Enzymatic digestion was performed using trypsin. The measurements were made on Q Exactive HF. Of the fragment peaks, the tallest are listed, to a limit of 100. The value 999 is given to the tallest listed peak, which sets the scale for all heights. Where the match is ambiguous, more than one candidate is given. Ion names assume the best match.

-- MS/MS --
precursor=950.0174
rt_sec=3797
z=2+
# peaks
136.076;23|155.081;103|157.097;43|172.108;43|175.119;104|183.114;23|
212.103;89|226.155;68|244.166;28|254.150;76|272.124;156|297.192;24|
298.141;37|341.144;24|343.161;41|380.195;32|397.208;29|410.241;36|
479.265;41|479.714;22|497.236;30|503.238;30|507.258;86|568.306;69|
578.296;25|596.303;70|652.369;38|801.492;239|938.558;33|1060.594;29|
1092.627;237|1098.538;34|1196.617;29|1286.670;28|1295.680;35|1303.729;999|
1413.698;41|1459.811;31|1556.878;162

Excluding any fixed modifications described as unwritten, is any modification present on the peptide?
No.

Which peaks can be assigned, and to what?
175.119	y1 +R
801.492	y7
938.558	y8 +H
1092.627	y10 +PG
1303.729	y12 +PN
652.369	y12 2+
1459.811	y14 +GV
1556.878	y15 +P
157.097	b2 +GV
272.124	b3 +D
343.161	b4 +A
497.236	b6 +PG
596.303	b7 +V
1098.538	b12
578.296	b7-H2O
568.306	a7
155.081	int(PG)
212.103	int(PN)
254.150	int(PGV)
341.144	int(DAPG)
503.238	int(PNPGH)

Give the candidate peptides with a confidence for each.
#1 GVDAPGVPNPGHPFVLVAR: high, 99%

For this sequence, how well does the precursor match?
The calculated m/z comes out at 950.0154, for an error of +2.1 ppm.